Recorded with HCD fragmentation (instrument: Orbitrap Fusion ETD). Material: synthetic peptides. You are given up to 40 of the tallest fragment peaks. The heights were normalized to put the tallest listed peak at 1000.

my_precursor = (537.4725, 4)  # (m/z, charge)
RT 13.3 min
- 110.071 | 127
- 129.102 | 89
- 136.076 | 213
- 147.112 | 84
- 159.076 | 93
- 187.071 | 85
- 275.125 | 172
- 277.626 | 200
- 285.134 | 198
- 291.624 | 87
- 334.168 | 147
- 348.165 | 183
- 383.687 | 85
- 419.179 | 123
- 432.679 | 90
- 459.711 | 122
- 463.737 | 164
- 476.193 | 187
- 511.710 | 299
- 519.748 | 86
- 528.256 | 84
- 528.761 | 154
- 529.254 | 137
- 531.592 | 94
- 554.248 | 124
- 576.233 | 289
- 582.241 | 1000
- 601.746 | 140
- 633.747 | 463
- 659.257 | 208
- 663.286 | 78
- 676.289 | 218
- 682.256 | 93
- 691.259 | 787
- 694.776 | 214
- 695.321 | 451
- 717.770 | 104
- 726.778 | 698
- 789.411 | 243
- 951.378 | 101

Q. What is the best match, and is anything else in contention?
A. HHSGYLADDEASHSM[+15.9949]C[+57.0215]SAR
ID confidence: 0.99

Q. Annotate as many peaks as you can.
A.
ion	m/z
imm. H	110.071
imm. Y	136.076
int. AS	159.076
int. AD	187.071
b2	275.125
b5(2+)	291.624
a3	334.168
b6(2+)	348.165
b7(2+)	383.687
b4	419.179
y7(2+)	432.679
y8(2+)	476.193
y9(2+)	511.710
a5	554.248
y10(2+)	576.233
b5	582.241
y11-64(2+)	601.746
y11(2+)	633.747
y12-64(2+)	659.257
y6-64	663.286
y12-18(2+)	682.256
y12(2+)	691.259
y13-64(2+)	694.776
b6	695.321
y13-18(2+)	717.770
y13(2+)	726.778
y8	951.378

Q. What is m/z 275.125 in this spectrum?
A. The ion at m/z 275.125 is b2, corresponding to the first 2 residues (HH), charge 1+.

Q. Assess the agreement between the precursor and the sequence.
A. With a calculated m/z of 537.4721, the error comes to +0.8 ppm.

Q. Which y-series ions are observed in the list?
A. y7, y8, y9, y10, y11, y12 and y13.